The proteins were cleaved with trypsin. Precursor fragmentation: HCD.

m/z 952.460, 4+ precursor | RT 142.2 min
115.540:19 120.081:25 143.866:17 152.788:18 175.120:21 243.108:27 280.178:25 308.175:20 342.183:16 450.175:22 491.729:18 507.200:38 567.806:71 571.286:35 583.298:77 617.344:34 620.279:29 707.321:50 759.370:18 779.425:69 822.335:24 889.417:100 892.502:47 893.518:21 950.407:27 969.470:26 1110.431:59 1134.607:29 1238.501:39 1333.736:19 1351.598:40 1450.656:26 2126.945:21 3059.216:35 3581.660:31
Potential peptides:
* [Carbamidomethyl]-HLFQPVINQVVDFYQPTC[Carbamidomethyl]IVLQC[Carbamidomethyl]GADSLGC[Carbamidomethyl]DR (40%)
* H[Carbamidomethyl]LFQPVINQVVDFYQPTC[Carbamidomethyl]IVLQC[Carbamidomethyl]GADSLGC[Carbamidomethyl]DR (30%)
The site of the modification is ambiguous.
Measured neutral mass: 3805.811 Da
Identified fragments, taking the likeliest candidate:
| m/z | ion |
|---|---|
| 120.081 | imm F |
| 175.120 | y_1 |
| 243.108 | internal NQ |
| 280.178 | a_2 |
| 308.175 | b_2 |
| 450.175 | y_3 |
| 507.200 | y_4 |
| 567.806 | b_9++ |
| 583.298 | b_4 |
| 617.344 | b_10++ |
| 620.279 | y_5 |
| 707.321 | y_6 |
| 779.425 | b_6 |
| 822.335 | y_7 |
| 892.502 | b_7 |
| 950.407 | y_9 |
| 1110.431 | y_10 |
| 1134.607 | b_9 |
| 1238.501 | y_11 |
| 1351.598 | y_12 |
| 1450.656 | y_13 |